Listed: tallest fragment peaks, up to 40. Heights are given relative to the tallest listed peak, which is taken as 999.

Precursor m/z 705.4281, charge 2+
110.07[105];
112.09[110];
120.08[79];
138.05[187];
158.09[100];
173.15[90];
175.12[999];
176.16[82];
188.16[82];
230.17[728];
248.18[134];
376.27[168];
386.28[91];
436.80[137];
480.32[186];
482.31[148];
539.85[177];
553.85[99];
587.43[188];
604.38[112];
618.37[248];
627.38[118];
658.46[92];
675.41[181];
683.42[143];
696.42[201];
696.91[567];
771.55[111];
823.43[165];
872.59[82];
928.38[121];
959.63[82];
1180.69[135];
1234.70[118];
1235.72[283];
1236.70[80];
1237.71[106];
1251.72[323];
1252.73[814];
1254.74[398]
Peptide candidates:
  [TMT6plex]-K[TMT6plex]ALTSFER	0.99
Modified residues: a TMT 6/10/11-plex tag on the N-terminus and a TMT 6/10/11-plex tag on K1 | Monoisotopic mass: 1408.8444 Da | Precursor mass error: -1.9 ppm | Matched intensity: 50% | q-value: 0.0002 | Source protein: Trifunctional enzyme subunit alpha, mitochondrial (Hadha, Q8BMS1) | Neutral mass: 1408.842 Da | Order not shown by the fragments: none
Labelled peaks:
- y1, 175.12
- cleaved tag, 230.17
- p-NH3++, 696.91
- b7++, 618.37
- p-H2O++, 696.42
- b1, 587.43
- b5++, 480.32
- y7, 823.43
- b4++, 436.80
- b3, 771.55
- immonium R-NH3, 112.09
- y1-NH3, 158.09
- b6++, 553.85
- b2, 658.46
- b4, 872.59
- b5, 959.63
- immonium F, 120.08

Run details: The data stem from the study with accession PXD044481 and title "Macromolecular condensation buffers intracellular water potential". Sample from Mus musculus. Experimental condition: material: primary lung fibroblasts; tmt channels: control, hypoosmotic, hyperosmotic, low temperature, high temperature (duplicates) mixed in one run. Proteolysis was carried out with trypsin. Acquisition details: instrument Q Exactive, fragmentation HCD.